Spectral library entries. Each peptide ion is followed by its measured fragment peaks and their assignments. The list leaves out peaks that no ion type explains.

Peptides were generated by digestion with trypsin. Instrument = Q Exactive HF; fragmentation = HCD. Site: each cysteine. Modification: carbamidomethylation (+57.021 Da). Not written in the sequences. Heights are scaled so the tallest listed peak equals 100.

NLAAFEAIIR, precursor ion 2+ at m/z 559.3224
mz=120.08, i=100, annotation=imm F
mz=157.13, i=7, annotation=int LA-CO
mz=158.09, i=4, annotation=y1-NH3+
mz=175.12, i=35, annotation=y1+
mz=185.13, i=5, annotation=int LA
mz=200.14, i=70, annotation=a2+
mz=211.11, i=5, annotation=b2-NH3+
mz=228.13, i=32, annotation=b2+
mz=271.18, i=5, annotation=a3+
mz=282.14, i=4, annotation=b3-NH3+
mz=288.20, i=4, annotation=y2+
mz=299.17, i=13, annotation=b3+
mz=348.15, i=5, annotation=int AFE
mz=419.20, i=4, annotation=int AAFE
mz=472.33, i=11, annotation=y4+
mz=601.37, i=9, annotation=y5+
mz=748.44, i=18, annotation=y6+
mz=819.47, i=30, annotation=y7+
mz=890.51, i=48, annotation=y8+
Conf.: secure, 99%

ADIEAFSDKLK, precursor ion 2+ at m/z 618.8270
mz=120.08, i=43, annotation=imm F
mz=129.10, i=89, annotation=y1-H2O+
mz=130.09, i=25, annotation=y1-NH3+
mz=147.11, i=44, annotation=y1+
mz=159.08, i=20, annotation=a2+
mz=187.07, i=35, annotation=b2+
mz=260.20, i=21, annotation=y2+
mz=300.16, i=34, annotation=b3+
mz=314.17, i=12, annotation=int IEA
mz=331.16, i=13, annotation=int SDK
mz=358.16, i=11, annotation=int DIE
mz=388.29, i=27, annotation=y3+
mz=429.20, i=17, annotation=b4+
mz=444.25, i=9, annotation=int SDKL
mz=478.23, i=11, annotation=int FSDK
mz=503.32, i=11, annotation=y4+
mz=590.35, i=36, annotation=y5+
mz=737.42, i=62, annotation=y6+
mz=808.46, i=100, annotation=y7+
mz=919.49, i=23, annotation=y8-H2O+
mz=937.50, i=89, annotation=y8+
mz=1050.58, i=13, annotation=y9+
Conf.: secure, 99%